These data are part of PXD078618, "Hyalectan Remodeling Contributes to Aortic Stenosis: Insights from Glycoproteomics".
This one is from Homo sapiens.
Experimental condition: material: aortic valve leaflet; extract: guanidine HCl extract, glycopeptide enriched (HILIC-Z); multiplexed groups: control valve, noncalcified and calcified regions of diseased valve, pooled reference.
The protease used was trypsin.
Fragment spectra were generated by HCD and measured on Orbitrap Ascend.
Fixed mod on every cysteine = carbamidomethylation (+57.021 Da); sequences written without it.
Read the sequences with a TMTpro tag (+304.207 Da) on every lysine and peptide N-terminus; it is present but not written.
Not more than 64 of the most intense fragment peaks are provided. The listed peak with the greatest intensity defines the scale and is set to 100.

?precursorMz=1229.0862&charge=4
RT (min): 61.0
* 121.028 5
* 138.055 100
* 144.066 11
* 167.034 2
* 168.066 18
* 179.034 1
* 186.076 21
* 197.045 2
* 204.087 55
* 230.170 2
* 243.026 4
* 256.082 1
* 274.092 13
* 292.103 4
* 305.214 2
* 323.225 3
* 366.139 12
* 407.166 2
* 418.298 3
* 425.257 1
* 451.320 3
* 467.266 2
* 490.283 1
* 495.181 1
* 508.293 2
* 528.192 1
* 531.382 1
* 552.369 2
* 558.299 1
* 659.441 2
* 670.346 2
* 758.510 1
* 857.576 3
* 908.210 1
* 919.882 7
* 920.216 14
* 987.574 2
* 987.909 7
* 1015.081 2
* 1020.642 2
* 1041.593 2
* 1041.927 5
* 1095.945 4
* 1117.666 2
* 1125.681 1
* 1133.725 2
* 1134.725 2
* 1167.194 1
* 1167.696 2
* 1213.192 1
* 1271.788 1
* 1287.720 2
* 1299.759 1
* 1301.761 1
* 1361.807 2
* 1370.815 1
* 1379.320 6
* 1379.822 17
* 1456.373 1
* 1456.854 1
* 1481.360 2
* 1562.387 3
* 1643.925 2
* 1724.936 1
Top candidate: no peptide assigned